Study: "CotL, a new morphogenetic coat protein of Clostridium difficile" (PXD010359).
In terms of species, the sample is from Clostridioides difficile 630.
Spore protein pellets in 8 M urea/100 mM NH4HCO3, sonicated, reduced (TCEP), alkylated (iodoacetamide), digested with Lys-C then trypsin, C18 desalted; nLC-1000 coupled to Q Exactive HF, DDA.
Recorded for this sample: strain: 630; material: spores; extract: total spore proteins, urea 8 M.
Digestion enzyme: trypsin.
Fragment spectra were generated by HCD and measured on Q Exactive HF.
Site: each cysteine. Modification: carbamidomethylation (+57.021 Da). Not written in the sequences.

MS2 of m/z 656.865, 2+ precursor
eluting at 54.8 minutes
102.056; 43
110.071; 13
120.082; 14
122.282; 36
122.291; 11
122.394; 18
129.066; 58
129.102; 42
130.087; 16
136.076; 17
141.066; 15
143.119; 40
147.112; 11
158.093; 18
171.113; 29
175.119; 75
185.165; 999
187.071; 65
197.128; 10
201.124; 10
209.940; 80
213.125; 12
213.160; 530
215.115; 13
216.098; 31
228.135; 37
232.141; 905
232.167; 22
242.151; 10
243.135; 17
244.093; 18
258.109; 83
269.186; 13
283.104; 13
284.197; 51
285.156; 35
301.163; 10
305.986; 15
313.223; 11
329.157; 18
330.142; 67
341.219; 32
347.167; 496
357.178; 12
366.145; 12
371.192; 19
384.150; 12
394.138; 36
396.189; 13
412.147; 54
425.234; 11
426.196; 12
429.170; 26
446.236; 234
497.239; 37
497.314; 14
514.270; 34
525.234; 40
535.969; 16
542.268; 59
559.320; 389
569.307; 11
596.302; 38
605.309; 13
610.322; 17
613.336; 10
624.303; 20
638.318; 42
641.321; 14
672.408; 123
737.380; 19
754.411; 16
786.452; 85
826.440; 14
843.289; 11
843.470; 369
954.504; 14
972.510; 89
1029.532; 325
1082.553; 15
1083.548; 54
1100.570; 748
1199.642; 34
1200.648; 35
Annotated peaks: {"175.119": "y1+", "232.141": "y2+", "347.167": "y3+", "446.236": "y4+", "559.320": "y5+", "672.408": "y6+", "786.452": "y7+", "843.470": "y8+", "972.510": "y9+", "1029.532": "y10+", "1100.570": "y11+", "1199.642": "y12+", "213.160": "b2+", "284.197": "b3+", "341.219": "b4+", "641.321": "b7+", "754.411": "b8+", "158.093": "y1-NH3+", "215.115": "y2-NH3+", "329.157": "y3-H2O+", "330.142": "y3-NH3+", "826.440": "y8-NH3+", "954.504": "y9-H2O+", "1082.553": "y11-H2O+", "1083.548": "y11-NH3+", "624.303": "b7-NH3+", "737.380": "b8-NH3+", "185.165": "a2+", "313.223": "a4+", "129.066": "AG internal", "143.119": "VA-CO internal", "171.113": "VA internal", "187.071": "GE internal", "228.135": "NI internal", "244.093": "GEG internal", "258.109": "AGE internal", "285.156": "GNI internal", "357.178": "VAGE internal", "102.056": "E immonium", "1200.648": "y12+ iso1"}
Interpretation: LVAGEGNILVN[+0.9840]GR
Estimated confidence: near certain
Mods: deamidation on N11
Formula: C56H97N17O19
Theoretical neutral mass: 1311.7147 Da
Cleavages seen: 12 of 12
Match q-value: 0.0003
Protein's organism: Clostridioides difficile
Observed mass: 1311.715 Da
Residues whose order the peaks leave open: none